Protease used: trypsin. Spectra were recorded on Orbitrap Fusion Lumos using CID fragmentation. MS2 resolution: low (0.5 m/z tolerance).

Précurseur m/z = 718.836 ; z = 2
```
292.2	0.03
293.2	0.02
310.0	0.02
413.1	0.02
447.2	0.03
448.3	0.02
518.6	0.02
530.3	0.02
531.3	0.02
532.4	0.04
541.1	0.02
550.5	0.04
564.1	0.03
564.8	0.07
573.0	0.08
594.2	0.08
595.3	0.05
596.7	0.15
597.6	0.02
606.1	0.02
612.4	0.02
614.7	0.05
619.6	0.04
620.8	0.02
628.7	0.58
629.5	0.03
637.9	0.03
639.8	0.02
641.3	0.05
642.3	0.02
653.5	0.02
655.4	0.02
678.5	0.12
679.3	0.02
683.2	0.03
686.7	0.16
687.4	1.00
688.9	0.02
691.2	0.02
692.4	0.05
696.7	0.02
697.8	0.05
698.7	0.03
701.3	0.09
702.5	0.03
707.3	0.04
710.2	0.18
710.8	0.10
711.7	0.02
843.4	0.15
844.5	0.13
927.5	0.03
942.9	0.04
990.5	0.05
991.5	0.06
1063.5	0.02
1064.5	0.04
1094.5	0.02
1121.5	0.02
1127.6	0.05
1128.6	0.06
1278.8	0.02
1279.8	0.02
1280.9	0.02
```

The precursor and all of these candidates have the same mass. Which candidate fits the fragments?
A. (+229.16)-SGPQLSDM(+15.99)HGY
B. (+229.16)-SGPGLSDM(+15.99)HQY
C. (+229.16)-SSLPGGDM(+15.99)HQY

B, that is, (+229.16)-SGPGLSDM(+15.99)HQY. How many b and y ions does each candidate match? 4 for A, 11 for B and 9 for C.

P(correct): 99%
Ions assigned:
| m/z | ion |
|---|---|
| 292.2 | y2-H2O |
| 447.2 | y3 |
| 532.4 | y9(2+) |
| 594.2 | y4 |
| 628.7 | b10(2+) |
| 641.3 | b5 |
| 642.3 | b5 isotope |
| 691.2 | y5-H2O |
| 710.2 | precursor-H2O(2+) |
| 843.4 | b7 |
| 990.5 | b8 |
| 1127.6 | b9 |